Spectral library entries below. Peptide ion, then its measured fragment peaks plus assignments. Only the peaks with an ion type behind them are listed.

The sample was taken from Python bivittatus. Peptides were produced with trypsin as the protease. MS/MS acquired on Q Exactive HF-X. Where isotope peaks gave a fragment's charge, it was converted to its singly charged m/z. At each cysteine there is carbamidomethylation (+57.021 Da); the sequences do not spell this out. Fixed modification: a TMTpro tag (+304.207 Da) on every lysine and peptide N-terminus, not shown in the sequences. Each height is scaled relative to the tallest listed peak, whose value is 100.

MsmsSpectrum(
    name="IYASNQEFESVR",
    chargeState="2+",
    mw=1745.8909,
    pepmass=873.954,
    mass_to_charge=np.array([175.119, 305.214, 361.219, 390.304, 418.299, 581.362, 637.329, 652.400, 981.530, 1095.507, 1110.574, 1166.543, 1257.641]),
    int=np.array([63, 75, 43, 52, 100, 37, 40, 27, 24, 30, 36, 43, 13]),
    ion=["y(1)+", "cleaved tag", "y(3)+", "a(1)+", "b(1)+", "b(2)+", "y(5)+", "b(3)+", "b(6)+", "y(9)+", "b(7)+", "y(10)+", "b(8)+"]
)
Certainty: confident, 99%